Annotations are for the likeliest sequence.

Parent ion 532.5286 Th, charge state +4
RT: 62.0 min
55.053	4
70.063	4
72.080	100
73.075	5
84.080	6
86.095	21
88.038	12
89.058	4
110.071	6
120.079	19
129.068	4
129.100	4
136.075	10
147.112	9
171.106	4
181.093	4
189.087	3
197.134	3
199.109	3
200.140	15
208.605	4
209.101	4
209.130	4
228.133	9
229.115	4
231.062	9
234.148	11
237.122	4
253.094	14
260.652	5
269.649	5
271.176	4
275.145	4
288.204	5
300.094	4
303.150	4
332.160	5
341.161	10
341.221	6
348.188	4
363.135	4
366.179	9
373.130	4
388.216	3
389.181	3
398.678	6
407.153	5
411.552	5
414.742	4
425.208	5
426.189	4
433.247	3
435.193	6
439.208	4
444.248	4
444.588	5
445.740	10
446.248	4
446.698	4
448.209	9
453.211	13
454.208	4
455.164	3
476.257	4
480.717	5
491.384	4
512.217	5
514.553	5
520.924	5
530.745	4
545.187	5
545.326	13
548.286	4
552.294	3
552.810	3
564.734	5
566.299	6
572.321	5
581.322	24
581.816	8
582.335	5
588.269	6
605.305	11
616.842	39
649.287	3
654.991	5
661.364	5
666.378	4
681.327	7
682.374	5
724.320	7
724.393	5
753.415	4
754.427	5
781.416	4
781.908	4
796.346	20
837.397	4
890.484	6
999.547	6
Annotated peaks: 147.112 = y1, 234.148 = y2, 545.326 = y5, 228.133 = y6+++, 753.415 = y7, 890.484 = y8, 445.740 = y8++, 552.810 = y10++, 581.322 = y11++, 616.842 = y12++, 666.378 = y13++, 444.588 = y13+++, 781.416 = y15++, 253.094 = b2, 366.179 = b3, 453.211 = b4, 566.299 = b5, 681.327 = b6, 341.161 = b6++, 796.346 = b7, 398.678 = b7++, 448.209 = b8++, 572.321 = y11-H2O++, 435.193 = b4-H2O, 548.286 = b5-H2O, 332.160 = b6-H2O++, 439.208 = b8-H2O++, 199.109 = internal PT, 209.101 = internal HA, 231.062 = internal DD, 70.063 = P immonium, 72.080 = V immonium, 84.080 = K-NH3 immonium, 86.095 = L/I immonium, 110.071 = H immonium
Putative peptide: HDLSIDDVAGTIHAHPTLSK
ID confidence: 0.99
Chemical formula: C92H147N27O31
Precursor error: +4.5 ppm
Share of listed intensity explained: 55%
Protein: Dihydrolipoamide dehydrogenase (pdhD, I3RBH1)
Location: 423-442
Species: Haloferax mediterranei
Precursor neutral mass: 2126.085 Da
Residues the ladder does not order: H1-D2, T11-I12, P16-L18

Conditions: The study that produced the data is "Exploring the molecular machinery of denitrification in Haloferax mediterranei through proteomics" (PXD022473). The sample is from Haloferax mediterranei ATCC 33500. Proteolytic enzyme: trypsin. The fragmentation method was CID.